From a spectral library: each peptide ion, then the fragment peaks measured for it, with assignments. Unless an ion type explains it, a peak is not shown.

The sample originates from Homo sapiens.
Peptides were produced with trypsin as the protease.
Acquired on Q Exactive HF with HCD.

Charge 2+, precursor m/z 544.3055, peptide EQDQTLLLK
84.045 | 94 imm E-H2O
84.081 | 43 imm K-NH3
86.097 | 94 imm L/I
101.071 | 24 imm Q
102.055 | 42 a1
129.102 | 57 y1-H2O
130.086 | 44 y1-NH3
147.113 | 100 y1
240.098 | 93 b2-H2O
244.093 | 34 int(QD)
260.197 | 77 y2
328.224 | 17 int(TLL)
355.124 | 26 b3-H2O
372.151 | 14 int(QDQ)
373.282 | 54 y3
486.368 | 37 y4
584.230 | 14 b5-H2O
587.414 | 46 y5
698.450 | 27 y6-NH3
715.470 | 16 y6
813.466 | 17 y7-NH3
830.499 | 69 y7
Confidence in the match: very strong